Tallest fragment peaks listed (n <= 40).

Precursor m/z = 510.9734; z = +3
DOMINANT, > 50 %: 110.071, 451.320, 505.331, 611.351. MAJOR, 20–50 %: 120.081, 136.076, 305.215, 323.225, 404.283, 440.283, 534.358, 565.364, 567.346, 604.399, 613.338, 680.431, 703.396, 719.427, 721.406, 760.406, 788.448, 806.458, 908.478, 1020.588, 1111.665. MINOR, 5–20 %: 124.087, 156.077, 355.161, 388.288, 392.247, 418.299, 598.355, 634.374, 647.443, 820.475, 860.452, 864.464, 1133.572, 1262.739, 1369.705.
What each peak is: 305.215 tag ion | 418.299 b1+ | 451.320 y1+ | 505.331 b2+ | 534.358 y2-CH4SO+ | 598.355 y2+ | 634.374 b3+ | 647.443 y3-CH4SO+ | 703.396 b4-H2O+ | 721.406 b4+ | 820.475 b5+
Interpretation: (+304.21)-LSESVLM(+15.99)K(+304.21) - high, 99%
Mods: a TMTpro tag on the N-terminus, oxidation on M7 and a TMTpro tag on K8 | Molecular formula: C55[13C]14H121N11[15N]4O20S | Intensity explained: 30% | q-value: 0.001 | Neutral mass: 1529.898 Da

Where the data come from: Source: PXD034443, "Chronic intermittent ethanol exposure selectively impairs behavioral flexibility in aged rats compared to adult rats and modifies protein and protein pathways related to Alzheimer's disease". Taxonomy: Rattus norvegicus. Digestion: trypsin. Source instrument: Q Exactive HF.